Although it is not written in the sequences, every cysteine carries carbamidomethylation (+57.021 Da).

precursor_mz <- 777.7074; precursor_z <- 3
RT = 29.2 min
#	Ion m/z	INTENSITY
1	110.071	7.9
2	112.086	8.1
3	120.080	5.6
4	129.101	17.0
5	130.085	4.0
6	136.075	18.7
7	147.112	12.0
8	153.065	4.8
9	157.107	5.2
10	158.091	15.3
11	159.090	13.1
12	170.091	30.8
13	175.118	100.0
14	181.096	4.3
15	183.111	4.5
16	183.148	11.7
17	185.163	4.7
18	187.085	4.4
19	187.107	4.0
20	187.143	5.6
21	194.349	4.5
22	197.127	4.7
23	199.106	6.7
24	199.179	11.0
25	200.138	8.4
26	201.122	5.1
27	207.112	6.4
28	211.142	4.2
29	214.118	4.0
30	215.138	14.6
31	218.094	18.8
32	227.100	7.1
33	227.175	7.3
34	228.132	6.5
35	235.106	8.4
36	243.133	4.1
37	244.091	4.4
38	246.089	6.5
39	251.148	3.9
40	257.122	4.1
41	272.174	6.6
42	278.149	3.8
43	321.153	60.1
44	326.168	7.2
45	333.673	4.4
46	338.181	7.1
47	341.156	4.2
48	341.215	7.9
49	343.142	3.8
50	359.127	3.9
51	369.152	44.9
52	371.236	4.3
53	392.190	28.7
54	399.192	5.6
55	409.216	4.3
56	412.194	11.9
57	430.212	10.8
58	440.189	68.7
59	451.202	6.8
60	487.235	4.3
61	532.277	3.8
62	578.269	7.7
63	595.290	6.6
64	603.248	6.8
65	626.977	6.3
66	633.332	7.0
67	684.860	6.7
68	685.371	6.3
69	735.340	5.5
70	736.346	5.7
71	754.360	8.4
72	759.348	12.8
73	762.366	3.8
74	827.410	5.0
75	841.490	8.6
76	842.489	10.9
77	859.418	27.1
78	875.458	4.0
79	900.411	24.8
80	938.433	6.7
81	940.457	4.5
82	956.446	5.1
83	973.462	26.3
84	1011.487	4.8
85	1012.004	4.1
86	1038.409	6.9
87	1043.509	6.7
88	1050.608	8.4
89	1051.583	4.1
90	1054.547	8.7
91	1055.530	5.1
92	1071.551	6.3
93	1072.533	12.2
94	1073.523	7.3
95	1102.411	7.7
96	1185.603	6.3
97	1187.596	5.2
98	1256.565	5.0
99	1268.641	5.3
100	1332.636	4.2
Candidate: NMPIDQSNVM(+15.99)LVNPETGKGDR
Confidence: almost certain
PTMs: oxidation on M10
Formula: C95H159N29O35S2
Error: +0.4 ppm
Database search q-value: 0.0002
Order taken from the database: N1-M2, D5-V9, G17-D20
Marked peaks: 112.09 R-NH3 immonium; 157.11 y1-H2O; 158.09 y1-NH3; 175.12 y1; 218.09 a2; 246.09 b2; 326.17 int PID; 343.14 b3; 430.21 y8++; 487.24 y9++; 532.28 y5; 633.33 y6; 762.37 y7; 859.42 y8; 938.43 y17++; 956.45 y9-NH3; 973.46 y9; 1043.51 y19++; 1072.53 y10; 1185.60 y11; 1268.64 y12-CH4SO; 1332.64 y12

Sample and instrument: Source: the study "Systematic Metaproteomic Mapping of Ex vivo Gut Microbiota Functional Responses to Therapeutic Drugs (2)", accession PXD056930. Sample details: organism: human gut metagenome; material: feces (ex vivo cultured gut microbiota). Cleavage enzyme: trypsin. The spectra come from Orbitrap Exploris 480, and fragmentation was by HCD.